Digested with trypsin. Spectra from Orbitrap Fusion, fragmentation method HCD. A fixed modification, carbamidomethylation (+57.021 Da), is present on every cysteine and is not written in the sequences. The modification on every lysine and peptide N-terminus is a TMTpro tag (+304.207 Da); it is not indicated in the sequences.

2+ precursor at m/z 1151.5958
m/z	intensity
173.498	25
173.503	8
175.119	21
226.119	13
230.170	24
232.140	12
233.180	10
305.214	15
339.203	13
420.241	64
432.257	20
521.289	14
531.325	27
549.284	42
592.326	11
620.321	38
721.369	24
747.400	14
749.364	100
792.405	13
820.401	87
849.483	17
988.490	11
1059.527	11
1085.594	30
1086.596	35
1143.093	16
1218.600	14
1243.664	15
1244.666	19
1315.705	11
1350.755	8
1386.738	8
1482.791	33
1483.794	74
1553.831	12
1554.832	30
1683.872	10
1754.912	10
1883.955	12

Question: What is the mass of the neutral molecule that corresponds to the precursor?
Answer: Result 2301.177 Da; calc: (m/z − 1.00728) × 2.

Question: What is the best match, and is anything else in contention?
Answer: DEAEAPAAGTPQLSEVSLGR [very high, 99%]

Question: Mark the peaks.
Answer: 749.364 [b4] | 820.401 [b5] | 420.241 [b1] | 549.284 [b2] | 620.321 [b3] | 1086.596 [y10 13C] | 1482.791 [y15] | 1085.594 [y10] | 531.325 [y5] | 721.369 [a4] | 175.119 [y1] | 432.257 [y4] | 1244.666 [y12 13C] | 1143.093 [parent-NH3++] | 305.214 [tag ion] | 1243.664 [y12] | 521.289 [a2] | 747.400 [y7] | 792.405 [a5] | 226.119 [internal PQ] | 339.203 [internal PQL] | 232.140 [y2] | 1553.831 [y16] | 1059.527 [b8] | 988.490 [b7] | 592.326 [a3]

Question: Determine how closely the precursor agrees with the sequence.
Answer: The m/z calculates to 1151.5959, so the error is -0.1 ppm.